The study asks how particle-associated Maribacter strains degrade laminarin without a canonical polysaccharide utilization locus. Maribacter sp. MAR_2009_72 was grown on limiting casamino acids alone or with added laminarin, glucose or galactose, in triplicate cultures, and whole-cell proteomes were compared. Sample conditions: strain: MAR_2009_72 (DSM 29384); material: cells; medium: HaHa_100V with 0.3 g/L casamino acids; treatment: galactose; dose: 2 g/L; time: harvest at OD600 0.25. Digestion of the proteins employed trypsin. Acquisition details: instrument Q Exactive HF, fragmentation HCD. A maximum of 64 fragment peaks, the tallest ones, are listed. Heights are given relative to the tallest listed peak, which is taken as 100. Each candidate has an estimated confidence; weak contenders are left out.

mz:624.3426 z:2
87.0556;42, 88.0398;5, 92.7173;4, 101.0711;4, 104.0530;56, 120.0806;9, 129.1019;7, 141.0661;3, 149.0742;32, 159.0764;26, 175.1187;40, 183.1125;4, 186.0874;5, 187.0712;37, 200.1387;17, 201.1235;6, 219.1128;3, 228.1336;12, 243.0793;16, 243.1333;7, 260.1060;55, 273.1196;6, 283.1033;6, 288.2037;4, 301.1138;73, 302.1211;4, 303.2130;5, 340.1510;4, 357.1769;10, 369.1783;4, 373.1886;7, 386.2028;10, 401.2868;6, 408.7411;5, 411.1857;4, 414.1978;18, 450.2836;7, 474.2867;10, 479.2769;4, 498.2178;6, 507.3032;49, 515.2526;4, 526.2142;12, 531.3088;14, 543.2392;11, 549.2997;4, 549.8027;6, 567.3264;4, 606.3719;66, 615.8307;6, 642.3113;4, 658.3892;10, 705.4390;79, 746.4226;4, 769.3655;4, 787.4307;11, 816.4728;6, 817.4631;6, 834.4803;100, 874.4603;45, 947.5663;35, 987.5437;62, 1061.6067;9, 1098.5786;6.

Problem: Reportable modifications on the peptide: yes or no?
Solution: No reportable modification.

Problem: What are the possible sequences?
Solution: DANLEVVGFKR
Probability: 99%
Close rivals: none

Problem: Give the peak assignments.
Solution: 87.0556 = N immonium | 88.0398 = a1 | 120.0806 = F immonium | 159.0764 = a2 | 175.1187 = y1 | 186.0874 = AN internal | 187.0712 = b2 | 200.1387 = NL-CO internal | 228.1336 = NL internal | 243.1333 = LE internal | 273.1196 = a3 | 283.1033 = b3-H2O | 301.1138 = b3 | 303.2130 = y2 | 357.1769 = NLE internal | 386.2028 = a4 | 408.7411 = y7-H2O++ | 414.1978 = b4 | 450.2836 = y3 | 474.2867 = y8++ | 507.3032 = y4 | 526.2142 = b5-NH3 | 531.3088 = y9++ | 543.2392 = b5 | 606.3719 = y5 | 615.8307 = precursor-NH3++ | 642.3113 = b6 | 705.4390 = y6 | 816.4728 = y7-H2O | 817.4631 = y7-NH3 | 834.4803 = y7 | 947.5663 = y8 | 1061.6067 = y9

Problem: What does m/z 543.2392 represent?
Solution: The peak at m/z 543.2392 comes from b5, that is, the first 5 residues (DANLE), charge 1+.

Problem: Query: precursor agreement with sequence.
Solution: The m/z should be 624.3408 in theory, so the error is +2.9 ppm.